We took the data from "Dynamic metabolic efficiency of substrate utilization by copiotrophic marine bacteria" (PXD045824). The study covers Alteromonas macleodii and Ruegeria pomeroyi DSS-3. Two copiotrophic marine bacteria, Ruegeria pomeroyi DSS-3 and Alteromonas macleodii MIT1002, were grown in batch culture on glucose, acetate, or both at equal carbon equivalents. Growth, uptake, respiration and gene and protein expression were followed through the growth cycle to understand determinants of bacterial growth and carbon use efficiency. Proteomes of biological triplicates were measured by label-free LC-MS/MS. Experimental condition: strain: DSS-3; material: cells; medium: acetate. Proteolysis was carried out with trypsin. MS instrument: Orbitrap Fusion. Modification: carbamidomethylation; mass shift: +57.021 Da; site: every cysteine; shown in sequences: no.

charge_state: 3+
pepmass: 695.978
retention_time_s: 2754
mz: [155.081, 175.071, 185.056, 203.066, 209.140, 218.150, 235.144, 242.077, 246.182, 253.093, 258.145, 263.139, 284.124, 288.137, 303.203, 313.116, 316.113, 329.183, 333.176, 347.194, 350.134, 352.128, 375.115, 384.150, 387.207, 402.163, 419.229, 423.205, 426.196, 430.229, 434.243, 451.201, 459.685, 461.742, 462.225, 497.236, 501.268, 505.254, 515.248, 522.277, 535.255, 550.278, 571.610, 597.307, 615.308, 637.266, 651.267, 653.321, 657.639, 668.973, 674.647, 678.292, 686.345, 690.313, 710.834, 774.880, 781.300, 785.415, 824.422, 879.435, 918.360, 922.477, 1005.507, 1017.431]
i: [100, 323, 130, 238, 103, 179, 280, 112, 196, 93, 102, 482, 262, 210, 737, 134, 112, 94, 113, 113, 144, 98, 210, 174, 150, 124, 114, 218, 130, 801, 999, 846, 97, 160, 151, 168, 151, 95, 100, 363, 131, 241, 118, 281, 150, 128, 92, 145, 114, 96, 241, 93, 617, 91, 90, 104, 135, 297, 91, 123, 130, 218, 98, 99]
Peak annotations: y4 at 430.229; y7 at 686.345; a2 at 175.071; y8 at 785.415; y6-H2O at 597.307; int PGE at 284.124; p-CH4SO^3 at 674.647; b2 at 203.066; y9 at 922.477; b4 at 375.115; y9^2 at 461.742; y5 at 501.268; y6 at 615.308; y12^2 at 653.321; b7 at 781.300; y10^2 at 535.255; b2-H2O at 185.056; b8 at 918.360; y18^3 at 657.639; y3 at 333.176; b3-H2O at 242.077; y14^2 at 774.880; y2-H2O at 258.145; b9 at 1017.431; y10-CH4SO at 1005.507; b8^2 at 459.685; b11^2 at 651.267; p-NH3^3 at 690.313; y13^2 at 710.834
Putative IDs:
1. DSGDYKDHVM(ox)HVANAPGEK, 99%
Monoisotopic mass: 2084.9222 Da
Intensity explained: 43%
Cleavages seen: 15 of 18
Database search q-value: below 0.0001
Source protein: Branched-chain amino acid ABC transporter, periplasmic substrate-binding protein (SPO1939, Q5LS31)
Order not fixed by the main ion series: G3-D4, G17-K19